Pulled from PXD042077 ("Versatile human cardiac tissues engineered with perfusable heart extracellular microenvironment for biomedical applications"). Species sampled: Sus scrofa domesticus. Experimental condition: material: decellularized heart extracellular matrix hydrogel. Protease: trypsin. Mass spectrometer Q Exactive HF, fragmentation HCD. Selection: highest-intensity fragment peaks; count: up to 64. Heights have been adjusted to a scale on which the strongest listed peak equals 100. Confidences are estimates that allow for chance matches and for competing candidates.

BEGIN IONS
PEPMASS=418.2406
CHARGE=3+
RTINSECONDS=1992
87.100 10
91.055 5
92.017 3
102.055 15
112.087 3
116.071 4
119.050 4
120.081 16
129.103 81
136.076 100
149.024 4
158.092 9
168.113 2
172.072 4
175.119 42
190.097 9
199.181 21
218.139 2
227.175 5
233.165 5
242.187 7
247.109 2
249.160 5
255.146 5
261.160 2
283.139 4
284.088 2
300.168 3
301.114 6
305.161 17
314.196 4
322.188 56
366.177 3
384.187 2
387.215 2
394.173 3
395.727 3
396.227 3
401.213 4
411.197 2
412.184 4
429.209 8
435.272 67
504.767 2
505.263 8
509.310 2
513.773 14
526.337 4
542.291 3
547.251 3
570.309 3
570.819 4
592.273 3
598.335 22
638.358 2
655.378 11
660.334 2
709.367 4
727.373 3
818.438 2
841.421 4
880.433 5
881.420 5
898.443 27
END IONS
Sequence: LLKGNEYIFR
Certainty: 50%
Runners-up: IIKGNEYIFR, probability 50%
I/L variants: identical fragment masses.
Annotation, assuming the first: 175.119: y1 | 322.188: y2 | 435.272: y3 | 218.139: y3^2 | 598.335: y4 | 727.373: y5 | 841.421: y6 | 898.443: y7 | 513.773: y8^2 | 570.309: y9^2 | 227.175: b2 | 526.337: b5 | 655.378: b6 | 818.438: b7 | 158.092: y1-NH3 | 305.161: y2-NH3 | 709.367: y5-H2O | 880.433: y7-H2O | 881.420: y7-NH3 | 504.767: y8-H2O^2 | 505.263: y8-NH3^2 | 509.310: b5-NH3 | 401.213: b7-NH3^2 | 199.181: a2 | 172.072: internal-GN | 233.165: internal-IF-CO | 242.187: internal-LK | 261.160: internal-IF | 300.168: internal-KGN | 301.114: internal-GNE | 429.209: internal-KGNE | 102.055: Imm-E | 112.087: Imm-R-NH3 | 120.081: Imm-F | 136.076: Imm-Y